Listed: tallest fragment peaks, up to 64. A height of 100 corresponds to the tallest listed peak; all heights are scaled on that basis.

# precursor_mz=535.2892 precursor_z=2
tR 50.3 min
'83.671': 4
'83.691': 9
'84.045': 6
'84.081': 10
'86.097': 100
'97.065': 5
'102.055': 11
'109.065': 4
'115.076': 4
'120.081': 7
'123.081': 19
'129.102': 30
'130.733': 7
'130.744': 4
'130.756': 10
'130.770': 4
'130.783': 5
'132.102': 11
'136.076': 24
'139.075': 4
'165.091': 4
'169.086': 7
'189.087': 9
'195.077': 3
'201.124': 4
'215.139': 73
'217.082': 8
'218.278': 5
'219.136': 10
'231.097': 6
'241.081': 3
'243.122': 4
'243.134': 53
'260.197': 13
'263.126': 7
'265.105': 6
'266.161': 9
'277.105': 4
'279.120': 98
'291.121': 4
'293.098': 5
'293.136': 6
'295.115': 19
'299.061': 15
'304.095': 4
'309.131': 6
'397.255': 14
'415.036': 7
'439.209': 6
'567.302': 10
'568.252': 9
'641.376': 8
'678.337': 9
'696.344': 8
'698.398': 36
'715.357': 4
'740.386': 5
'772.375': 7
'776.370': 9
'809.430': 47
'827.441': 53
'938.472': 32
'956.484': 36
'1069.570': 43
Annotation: {"E-H2O immonium": 84.045, "K-NH3 immonium": 84.081, "L/I immonium": 86.097, "E immonium": 102.055, "F immonium": 120.081, "y1+": 132.102, "a2+": 215.139, "b2+": 243.134, "y2+": 260.197, "int(HK)": 266.161, "y3+": 397.255, "int(GPFH)": 439.209, "y5+": 641.376, "y6+": 698.398, "y7-H2O+": 809.430, "y7+": 827.441, "b8+": 938.472, "y8+": 956.484, "parent+": 1069.570}
Best hit: LEEGPFHKI, high
Formula: C50H76N12O14
Calculated mass: 1068.5604 Da
Precursor error: +3.2 ppm
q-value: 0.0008
From protein: Schlafen family member 11 (SLFN11, Q7Z7L1)
Organism: Homo sapiens
Precursor neutral mass: 1068.564 Da

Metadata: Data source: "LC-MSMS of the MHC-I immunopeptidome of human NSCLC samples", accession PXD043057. The sample under study is from Homo sapiens. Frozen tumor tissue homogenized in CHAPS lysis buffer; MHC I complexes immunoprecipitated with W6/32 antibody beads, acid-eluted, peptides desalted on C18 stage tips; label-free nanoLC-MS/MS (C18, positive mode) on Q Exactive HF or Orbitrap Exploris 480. Sample details: material: lung tumor tissue; clinical group: non-small cell lung carcinoma; extract: MHC class I immunoprecipitation (W6/32), eluted peptides. The samples were not digested with a protease.